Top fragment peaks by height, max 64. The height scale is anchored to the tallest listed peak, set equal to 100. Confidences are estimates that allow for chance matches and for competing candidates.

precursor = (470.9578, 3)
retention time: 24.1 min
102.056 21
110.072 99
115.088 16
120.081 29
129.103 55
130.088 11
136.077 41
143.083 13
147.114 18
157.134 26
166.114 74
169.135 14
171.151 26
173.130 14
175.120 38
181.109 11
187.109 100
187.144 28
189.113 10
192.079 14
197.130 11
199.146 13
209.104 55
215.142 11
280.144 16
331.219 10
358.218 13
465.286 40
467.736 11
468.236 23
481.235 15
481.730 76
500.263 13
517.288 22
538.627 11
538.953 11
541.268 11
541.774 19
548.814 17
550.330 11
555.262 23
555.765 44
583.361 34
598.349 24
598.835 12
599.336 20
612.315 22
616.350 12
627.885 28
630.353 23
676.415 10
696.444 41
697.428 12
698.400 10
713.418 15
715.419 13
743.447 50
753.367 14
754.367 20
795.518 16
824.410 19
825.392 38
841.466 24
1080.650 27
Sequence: RLEALLVVADRR (confidence 99%)
Calculated monoisotopic mass: 1409.8467 Da; Intensity explained: 28%; From protein: ATP-dependent protease subunit HslV (hslV, A0A1M6EY26); Order taken from the database: L2-L5, A9-D10
Fragment annotation:
166.114	y2++
696.444	b6
465.286	precursor-NH3+++
175.120	y1
583.361	b5
627.885	y11++
1080.650	b10
598.349	y5-H2O
517.288	y4
102.056	immonium E
599.336	y5-NH3
795.518	b7
500.263	y4-NH3
358.218	y6++
715.419	y6
616.350	y5
698.400	y6-NH3
331.219	y2

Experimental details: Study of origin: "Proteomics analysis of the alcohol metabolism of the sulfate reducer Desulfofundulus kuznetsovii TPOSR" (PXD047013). Organism of origin: Desulfofundulus sp. TPOSR. The study asks which enzymes a newly isolated thermophilic sulfate reducer uses to oxidise methanol, since its methyl transferase operon is incomplete. Cells were grown with sulfate and methanol, ethanol or lactate as electron donor, in medium with or without cobalt and vitamin B12, and whole-cell proteomes were compared by label-free quantification. Sample conditions: strain: TPOSR (DSM 110707); genome: GCF_011393055.1; material: cells; treatment: lactate (20 mM) as electron donor; time: mid-exponential phase. Peptides were produced with trypsin as the protease. Setup: Orbitrap Exploris 480, HCD.